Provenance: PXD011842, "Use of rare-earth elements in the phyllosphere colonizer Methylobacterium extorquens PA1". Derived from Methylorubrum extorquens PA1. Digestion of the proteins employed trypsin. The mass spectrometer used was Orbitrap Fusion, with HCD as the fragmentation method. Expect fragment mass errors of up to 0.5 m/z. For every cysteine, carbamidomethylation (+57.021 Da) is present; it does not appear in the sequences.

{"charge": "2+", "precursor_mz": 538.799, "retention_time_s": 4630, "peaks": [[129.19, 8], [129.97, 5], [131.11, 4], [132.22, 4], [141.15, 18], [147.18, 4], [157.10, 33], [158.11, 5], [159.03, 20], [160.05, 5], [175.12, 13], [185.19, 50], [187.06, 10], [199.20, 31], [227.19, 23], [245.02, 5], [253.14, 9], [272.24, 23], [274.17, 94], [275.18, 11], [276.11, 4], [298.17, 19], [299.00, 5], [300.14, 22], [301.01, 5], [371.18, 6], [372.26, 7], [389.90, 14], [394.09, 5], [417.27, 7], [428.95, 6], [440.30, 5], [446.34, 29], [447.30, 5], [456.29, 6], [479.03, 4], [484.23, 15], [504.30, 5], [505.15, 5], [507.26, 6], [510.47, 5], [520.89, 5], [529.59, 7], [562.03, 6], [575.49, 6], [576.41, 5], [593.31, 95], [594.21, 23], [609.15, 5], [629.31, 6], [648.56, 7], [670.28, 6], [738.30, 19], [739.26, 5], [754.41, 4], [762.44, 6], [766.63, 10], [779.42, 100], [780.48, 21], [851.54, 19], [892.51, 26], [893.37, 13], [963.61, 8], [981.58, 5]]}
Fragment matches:
175.12: y1 +R
274.17: y2 +V
446.34: y4 +GD
593.31: y5 +F
779.42: y6 +W
892.51: y7 +I
963.61: y8 +A
185.19: b2 +LA
298.17: b3 +I
484.23: b4 +W
371.18: y3-H2O
372.26: y3-NH3
762.44: y6-NH3
670.28: b6-H2O
157.10: a2
456.29: a4
159.03: W immonium
447.30: y4 isotope
594.21: y5 isotope
780.48: y6 isotope
893.37: y7 isotope
First choice: LAIWFGDVR (almost certain, 99%)
Modified residues: none | Formula: C52H77N13O12 | Theoretical neutral mass: 1075.5815 Da | Matched intensity: 62% | Backbone bonds with an ion: 7 of 8 | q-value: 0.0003 | Protein: Arginine biosynthesis bifunctional protein ArgJ (argJ, A0AAX3WFL6) | Protein positions: 348-356 | Organism: Methylorubrum extorquens | Neutral mass: 1075.583 Da | Order not fixed by the main ion series: G6-D7